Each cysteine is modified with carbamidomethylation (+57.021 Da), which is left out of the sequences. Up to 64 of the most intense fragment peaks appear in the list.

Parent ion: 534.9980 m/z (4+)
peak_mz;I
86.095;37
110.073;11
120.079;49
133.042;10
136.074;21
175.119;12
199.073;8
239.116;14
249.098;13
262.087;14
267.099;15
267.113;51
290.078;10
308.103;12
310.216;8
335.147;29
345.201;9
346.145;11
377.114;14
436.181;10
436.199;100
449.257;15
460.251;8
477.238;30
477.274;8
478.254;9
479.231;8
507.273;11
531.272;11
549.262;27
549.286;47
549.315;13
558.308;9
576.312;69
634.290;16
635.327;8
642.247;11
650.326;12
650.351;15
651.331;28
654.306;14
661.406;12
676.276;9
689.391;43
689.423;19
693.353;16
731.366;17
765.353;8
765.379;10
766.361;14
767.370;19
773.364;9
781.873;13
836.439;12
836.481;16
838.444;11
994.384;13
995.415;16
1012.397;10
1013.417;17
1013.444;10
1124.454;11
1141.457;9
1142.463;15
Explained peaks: 175.119 (y1 +R), 335.147 (y2 +C), 436.199 (y3 +T), 549.286 (y4 +L), 650.326 (y5 +T), 765.353 (y6 +D), 1141.457 (y9 +ESC), 267.113 (b2 +HE), 477.238 (b4 +PL), 576.312 (b5 +V), 689.391 (b6 +L), 345.201 (b6++), 836.481 (b7 +F), 531.272 (y4-H2O), 1124.454 (y9-NH3), 642.247 (y10-H2O++), 249.098 (b2-H2O), 346.145 (b3-H2O), 558.308 (b5-H2O), 239.116 (a2), 290.078 (int(CE)), 308.103 (int(FC)), 377.114 (int(CES)), 86.095 (Imm-L/I), 110.073 (Imm-H), 120.079 (Imm-F), 133.042 (Imm-C(cam))
Sequence: HEPLVLFCESCDTLTCR
Certainty: 90%
Alternative assignments: none
Formula: C89H141N25O30S3 | Mass error: +8.9 ppm | Matched intensity: 57% | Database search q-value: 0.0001 | Protein match: Transcription intermediary factor 1-beta (TRIM28, Q13263) | Neutral mass: 2135.963 Da | Residues whose order the peaks leave open: H1-E2, P3-L4, E9-C11

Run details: The sample was obtained from Homo sapiens. Recorded for this sample: material: induced pluripotent stem cells; strain: 32R1-P32. Protease for the digest: trypsin. Recorded on TripleTOF 5600.